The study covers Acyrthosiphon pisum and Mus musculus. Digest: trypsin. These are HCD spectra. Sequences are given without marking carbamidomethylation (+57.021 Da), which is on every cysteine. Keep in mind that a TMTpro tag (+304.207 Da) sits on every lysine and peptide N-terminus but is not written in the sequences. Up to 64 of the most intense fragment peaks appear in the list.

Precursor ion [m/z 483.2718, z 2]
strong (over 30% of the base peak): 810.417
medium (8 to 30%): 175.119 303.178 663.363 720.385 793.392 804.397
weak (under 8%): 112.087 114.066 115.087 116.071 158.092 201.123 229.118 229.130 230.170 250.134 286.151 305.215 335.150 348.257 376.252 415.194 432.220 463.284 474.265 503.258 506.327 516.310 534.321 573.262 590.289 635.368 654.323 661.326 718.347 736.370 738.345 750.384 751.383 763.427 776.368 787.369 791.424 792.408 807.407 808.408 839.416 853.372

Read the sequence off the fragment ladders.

The uncharged mass of the precursor at m/z 483.2718 (2+) is 964.529 Da.

y ladder, read from the C-terminal end, beginning with water plus a proton (19.018):
y1 175.119: +156.101 = R
y? 303.178: +128.059 = tentatively Q, or A + G, order unknown
y? 432.220: +129.042 = E
y? 503.258: +71.038 = A
y? 590.289: +87.031 = S
From the last y ion to the whole peptide (MH+): 375.25 = A with the terminal +304.21

We read the b series from the N-terminus, starting from a proton (1.007):
b1 376.252: +375.245 = A with the terminal +304.21
b2 463.284: +87.032 = S
b3 534.321: +71.037 = A
b4 663.363: +129.042 = E
b5 720.385: +57.022 = G
b6 791.424: +71.039 = A
From the last b ion to the whole peptide (MH+ - H2O): 156.10 = R

Peptide match ASAEGAR; calc. mass 964.526 Da.

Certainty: near certain, 99%
Peak labels: {"175.12": "y1", "303.18": "y3", "432.22": "y4", "503.26": "y5", "590.29": "y6", "376.25": "b1", "463.28": "b2", "534.32": "b3", "663.36": "b4", "720.39": "b5", "791.42": "b6", "158.09": "y1-NH3", "229.13": "y2-NH3", "286.15": "y3-NH3", "415.19": "y4-NH3", "573.26": "y6-NH3", "516.31": "b3-H2O", "348.26": "a1", "506.33": "a3", "635.37": "a4", "763.43": "a6", "474.27": "precursor-H2O^2", "112.09": "immonium R-NH3", "305.22": "intact tag"}